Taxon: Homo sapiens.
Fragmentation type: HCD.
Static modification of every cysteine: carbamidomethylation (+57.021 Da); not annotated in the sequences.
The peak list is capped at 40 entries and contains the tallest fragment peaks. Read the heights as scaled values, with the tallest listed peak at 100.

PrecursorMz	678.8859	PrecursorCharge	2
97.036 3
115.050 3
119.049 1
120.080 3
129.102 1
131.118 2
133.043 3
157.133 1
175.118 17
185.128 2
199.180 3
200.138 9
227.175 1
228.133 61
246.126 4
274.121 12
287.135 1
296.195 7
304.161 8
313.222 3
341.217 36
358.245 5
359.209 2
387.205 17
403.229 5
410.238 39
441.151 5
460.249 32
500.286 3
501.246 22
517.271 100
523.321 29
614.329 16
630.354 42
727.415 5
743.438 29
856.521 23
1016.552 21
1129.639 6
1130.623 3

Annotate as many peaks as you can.
175.118: y1 | 304.161: y2 | 403.229: y3 | 460.249: y4 | 517.271: y5 | 630.354: y6 | 743.438: y7 | 856.521: y8 | 1016.552: y9 | 1129.639: y10 | 115.050: b1 | 228.133: b2 | 341.217: b3 | 501.246: b4 | 614.329: b5 | 727.415: b6 | 287.135: y2-NH3 | 200.138: a2 | 313.222: a3 | 199.180: IL-CO internal | 227.175: IL internal | 246.126: LC-CO internal | 274.121: LC internal | 387.205: ILC internal | 500.286: ILCL internal | 133.043: imm(C(cam))

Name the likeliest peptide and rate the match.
{"(+43.01)-AILCLLLGGVER": 0.99}